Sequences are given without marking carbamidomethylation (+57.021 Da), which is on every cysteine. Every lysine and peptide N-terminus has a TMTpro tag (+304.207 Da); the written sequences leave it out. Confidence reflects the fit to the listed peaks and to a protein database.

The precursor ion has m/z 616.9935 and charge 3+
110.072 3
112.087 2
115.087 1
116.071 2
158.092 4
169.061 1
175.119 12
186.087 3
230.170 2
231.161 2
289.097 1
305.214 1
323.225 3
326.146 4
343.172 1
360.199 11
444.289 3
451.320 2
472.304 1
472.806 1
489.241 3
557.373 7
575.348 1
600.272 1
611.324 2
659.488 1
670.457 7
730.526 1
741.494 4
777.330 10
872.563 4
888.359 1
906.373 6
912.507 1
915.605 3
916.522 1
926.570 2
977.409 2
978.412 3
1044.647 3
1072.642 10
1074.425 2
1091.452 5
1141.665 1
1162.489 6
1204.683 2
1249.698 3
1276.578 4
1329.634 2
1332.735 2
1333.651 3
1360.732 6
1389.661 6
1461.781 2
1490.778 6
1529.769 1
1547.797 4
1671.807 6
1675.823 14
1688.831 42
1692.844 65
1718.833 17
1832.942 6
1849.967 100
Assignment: RLLANAECQEGQR
Conf.: very high
Next best: none
Elemental formula: C69[13C]7H130N24[15N]2O25S | Calculated monoisotopic mass: 1847.9597 Da | Mass error: -0.5 ppm | Share of listed intensity explained: 28% | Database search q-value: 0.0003 | Species: Python bivittatus | Observed mass: 1847.959 Da
What each peak is:
175.119	y1
360.199	y3
489.241	y4
777.330	y6
906.373	y7
977.409	y8
1091.452	y9
1162.489	y10
231.161	b1(2+)
872.563	b5
472.304	b6(2+)
1072.642	b7
1360.732	b9
158.092	y1-NH3
343.172	y3-NH3
600.272	y5-NH3
888.359	y7-H2O
1074.425	y9-NH3
557.373	b2-NH3
670.457	b3-NH3
741.494	b4-NH3
926.570	b6-NH3
1529.769	b11-NH3
659.488	a3
1044.647	a7
1332.735	a9
611.324	precursor-NH3(3+)
112.087	R-NH3 immonium
305.214	cleaved tag

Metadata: The biological source of the sample is Python bivittatus. Peptides were generated by digestion with trypsin. The spectra were recorded on Q Exactive HF-X. Where isotope peaks gave a fragment's charge, it was converted to its singly charged m/z.